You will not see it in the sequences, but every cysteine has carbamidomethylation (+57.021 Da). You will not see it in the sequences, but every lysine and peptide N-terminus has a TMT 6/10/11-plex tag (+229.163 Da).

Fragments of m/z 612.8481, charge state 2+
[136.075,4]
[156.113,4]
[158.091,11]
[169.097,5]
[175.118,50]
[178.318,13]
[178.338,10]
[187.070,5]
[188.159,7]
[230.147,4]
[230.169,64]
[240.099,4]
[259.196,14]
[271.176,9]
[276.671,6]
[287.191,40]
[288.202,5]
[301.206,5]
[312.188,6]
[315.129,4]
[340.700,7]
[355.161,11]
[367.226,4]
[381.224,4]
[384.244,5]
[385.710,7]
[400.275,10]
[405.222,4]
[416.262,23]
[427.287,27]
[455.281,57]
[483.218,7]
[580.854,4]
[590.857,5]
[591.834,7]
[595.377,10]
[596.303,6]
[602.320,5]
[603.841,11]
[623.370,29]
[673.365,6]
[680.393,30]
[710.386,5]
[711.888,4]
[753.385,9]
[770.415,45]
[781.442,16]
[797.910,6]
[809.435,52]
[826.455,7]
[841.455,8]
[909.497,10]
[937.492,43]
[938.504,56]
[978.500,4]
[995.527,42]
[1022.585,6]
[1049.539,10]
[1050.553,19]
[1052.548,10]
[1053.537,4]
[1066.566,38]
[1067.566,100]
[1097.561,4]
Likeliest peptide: GPAPAGEQLR
Chance of being right: 99%
Alternative assignments: none found
PTMs: only the fixed ones | Matched intensity: 65% | Bond coverage: 9 of 9 | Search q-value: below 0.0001 | Protein match: Nucleolar protein 6 (NOL6, Q9H6R4) | Residues: 2-11 | Organism: Homo sapiens | Measured neutral mass: 1223.682 Da
Peak annotations: intact tag = 230.169, b3+ = 455.281, y9+ = 938.504, b7+ = 809.435, y1+ = 175.118, y7+ = 770.415, b8+ = 937.492, b1+ = 287.191, b6+ = 680.393, b5+ = 623.370, a3+ = 427.287, y3+ = 416.262, a7+ = 781.442, a1+ = 259.196, precursor-H2O++ = 603.841, internal PAGE = 355.161, y1-NH3+ = 158.091, a8+ = 909.497, a5+ = 595.377, y7-NH3+ = 753.385, y2-NH3+ = 271.176, y8+ = 841.455, internal PAGEQ = 483.218, y7++ = 385.710, y6+ = 673.365, internal PAGEQL = 596.303, internal GE = 187.070, b2+ = 384.244, internal PA = 169.097, y2+ = 288.202, y5+ = 602.320, internal GEQ = 315.129

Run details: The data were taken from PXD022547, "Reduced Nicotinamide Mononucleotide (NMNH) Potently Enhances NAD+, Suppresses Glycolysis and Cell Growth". The biological source of the sample is Homo sapiens. The sample: material: cultured cells. The peptides come from proteins digested with trypsin. Spectra were recorded on Orbitrap Fusion Lumos using HCD fragmentation.